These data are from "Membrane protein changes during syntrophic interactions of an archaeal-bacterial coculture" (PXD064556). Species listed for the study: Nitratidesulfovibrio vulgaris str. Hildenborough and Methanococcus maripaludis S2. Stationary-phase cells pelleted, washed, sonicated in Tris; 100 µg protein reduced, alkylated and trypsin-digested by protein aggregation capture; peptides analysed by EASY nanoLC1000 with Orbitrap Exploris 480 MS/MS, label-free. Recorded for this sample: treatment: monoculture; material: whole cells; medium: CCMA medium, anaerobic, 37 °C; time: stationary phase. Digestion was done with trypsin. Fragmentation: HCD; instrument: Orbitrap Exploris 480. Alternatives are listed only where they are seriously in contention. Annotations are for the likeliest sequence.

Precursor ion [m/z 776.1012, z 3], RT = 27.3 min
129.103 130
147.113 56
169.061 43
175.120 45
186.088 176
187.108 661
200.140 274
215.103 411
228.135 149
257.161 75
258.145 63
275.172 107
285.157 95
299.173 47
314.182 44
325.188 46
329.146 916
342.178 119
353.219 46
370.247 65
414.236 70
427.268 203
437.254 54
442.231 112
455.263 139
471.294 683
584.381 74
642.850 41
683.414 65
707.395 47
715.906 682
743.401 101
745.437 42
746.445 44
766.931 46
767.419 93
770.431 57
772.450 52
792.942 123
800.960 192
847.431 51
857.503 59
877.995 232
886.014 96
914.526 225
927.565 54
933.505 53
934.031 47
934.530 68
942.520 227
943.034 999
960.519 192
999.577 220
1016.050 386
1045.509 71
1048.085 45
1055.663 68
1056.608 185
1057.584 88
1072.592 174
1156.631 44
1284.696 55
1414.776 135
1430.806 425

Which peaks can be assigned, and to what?
m/z 147.113: y1 +K
m/z 275.172: y2 +Q
m/z 471.294: y4 +PV
m/z 584.381: y5 +I
m/z 927.565: y8 +NTK
m/z 1055.663: y9 +K
m/z 1430.806: y12 +PYD
m/z 715.906: y12^2
m/z 772.450: y13^2 +I
m/z 800.960: y14^2 +G
m/z 857.503: y15^2 +L
m/z 886.014: y16^2 +G
m/z 914.526: y17^2 +G
m/z 943.034: y18^2 +G
m/z 999.577: y19^2 +L
m/z 1056.608: y20^2 +N
m/z 215.103: b2 +DV
m/z 329.146: b3 +N
m/z 442.231: b4 +L
m/z 129.103: y1-18
m/z 257.161: y2-18
m/z 258.145: y2-17
m/z 707.395: y12-17^2
m/z 934.031: y18-18^2
m/z 934.530: y18-17^2
m/z 1048.085: y20-17^2
m/z 187.108: a2
m/z 414.236: a4
m/z 770.431: prec-17^3
m/z 200.140: internal-NL-28
m/z 228.135: internal-NL
m/z 285.157: internal-NLG
m/z 325.188: internal-PVQ
m/z 342.178: internal-NLGG

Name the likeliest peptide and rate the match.
1. DVNLGGGLGIPYDKNTKIPVQK, 99%